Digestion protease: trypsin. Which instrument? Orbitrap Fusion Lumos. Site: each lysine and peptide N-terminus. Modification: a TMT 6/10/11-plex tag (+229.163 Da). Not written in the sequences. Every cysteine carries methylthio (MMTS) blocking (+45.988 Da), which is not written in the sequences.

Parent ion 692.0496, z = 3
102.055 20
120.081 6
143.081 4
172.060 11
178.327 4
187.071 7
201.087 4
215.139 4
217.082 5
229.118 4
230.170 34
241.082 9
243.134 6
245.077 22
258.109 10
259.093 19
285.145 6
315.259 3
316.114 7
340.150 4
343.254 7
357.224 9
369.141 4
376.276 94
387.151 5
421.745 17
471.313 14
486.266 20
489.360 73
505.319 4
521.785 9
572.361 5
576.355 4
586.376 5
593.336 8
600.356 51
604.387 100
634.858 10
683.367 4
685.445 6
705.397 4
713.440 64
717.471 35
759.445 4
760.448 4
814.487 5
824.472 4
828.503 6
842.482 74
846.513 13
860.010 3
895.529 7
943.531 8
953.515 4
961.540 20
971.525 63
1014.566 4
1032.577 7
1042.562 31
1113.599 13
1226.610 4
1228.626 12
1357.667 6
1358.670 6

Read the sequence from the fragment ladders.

Taking the precursor at m/z 692.0496 with its charge of 3+, we get a neutral mass of 2073.127 Da.

For the y series, read from the C-terminus and start from water plus a proton (19.018):
y1 376.276: +357.258 = K(+229.16)
y2 489.360: +113.084 = L/I
y3 604.387: +115.027 = D
y4 717.471: +113.084 = L/I
y5 846.513: +129.042 = E
y6 961.540: +115.027 = D
y7 1032.577: +71.037 = A
From the final y ion to the full peptide (MH+): 1041.56 = an open gap

We read the b series from the N-terminus, starting from a proton (1.007):
b1 343.254: +342.247 = L/I with the terminal +229.16
b2 471.313: +128.059 = Q
b3 600.356: +129.043 = E
b4 713.440: +113.084 = L/I
b5 842.482: +129.042 = possibly E
b6 971.525: +129.043 = E
b7 1042.562: +71.037 = A
b8 1113.599: +71.037 = A
b9 1228.626: +115.027 = D
b10 1357.667: +129.041 = E

Combined: LQEL[gap 129.042]EAADELDLK. These steps give only the mass of each gap. I and L are not distinguished.

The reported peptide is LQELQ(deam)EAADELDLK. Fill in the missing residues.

129.042: Q(deam), 129.043 by calculation
Peptide mass: 2073.125 Da (calculated).

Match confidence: confident
What each peak is:
* 102.055 = Imm-E
* 143.081 = int(AA)
* 187.071 = int(AD)
* 201.087 = int(EA)
* 215.139 = int(EL-28)
* 217.082 = int(DE-28)
* 229.118 = int(LD)
* 230.170 = cleaved tag
* 241.082 = int(Q(deam)E-18)
* 243.134 = int(EL)
* 245.077 = int(DE)
* 258.109 = int(QE)
* 259.093 = int(Q(deam)E)
* 315.259 = a1
* 316.114 = int(ADE)
* 343.254 = b1
* 376.276 = y1
* 387.151 = int(EAAD)
* 471.313 = b2
* 489.360 = y2
* 572.361 = a3
* 586.376 = y3-18
* 600.356 = b3
* 604.387 = y3
* 685.445 = a4
* 713.440 = b4
* 717.471 = y4
* 814.487 = a5
* 824.472 = b5-18
* 828.503 = y5-18
* 842.482 = b5
* 846.513 = y5
* 943.531 = y6-18
* 953.515 = b6-18
* 961.540 = y6
* 971.525 = b6
* 1014.566 = y7-18
* 1032.577 = y7
* 1042.562 = b7
* 1113.599 = b8
* 1228.626 = b9
* 1357.667 = b10
* 1358.670 = b10 M+1